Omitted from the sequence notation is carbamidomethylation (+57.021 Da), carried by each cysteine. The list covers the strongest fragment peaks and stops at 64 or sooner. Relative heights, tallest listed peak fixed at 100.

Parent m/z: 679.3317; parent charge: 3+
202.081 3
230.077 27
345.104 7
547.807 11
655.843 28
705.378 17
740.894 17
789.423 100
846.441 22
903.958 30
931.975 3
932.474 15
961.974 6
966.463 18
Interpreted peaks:
y9(2+): 547.807
y11(2+) +TD: 655.843
y12(2+) +V: 705.378
y13(2+) +A: 740.894
y14(2+) +P: 789.423
y15(2+) +N: 846.441
y16(2+) +D: 903.958
b2 +ND: 230.077
b3 +D: 345.104
a2: 202.081
Plausible peptides:
* NDDNPAVTDRFELFIGGR, probable
Modified residues: none | Molecular formula: C88H134N26O30 | Precursor mass error: -1.3 ppm | Matched intensity: 86% | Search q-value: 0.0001 | From protein: Lysine--tRNA ligase (lysS, Q88MS3) | Location: 399-416

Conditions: The sample derives from Pseudomonas putida KT2440. Sample details: strain: PaW85 (KT2440 isogenic); material: whole cells; genotype: truA deletion; medium: M9 glucose + casamino acids; time: mid-log phase. The protease here was trypsin. Instrument | LTQ Orbitrap XL.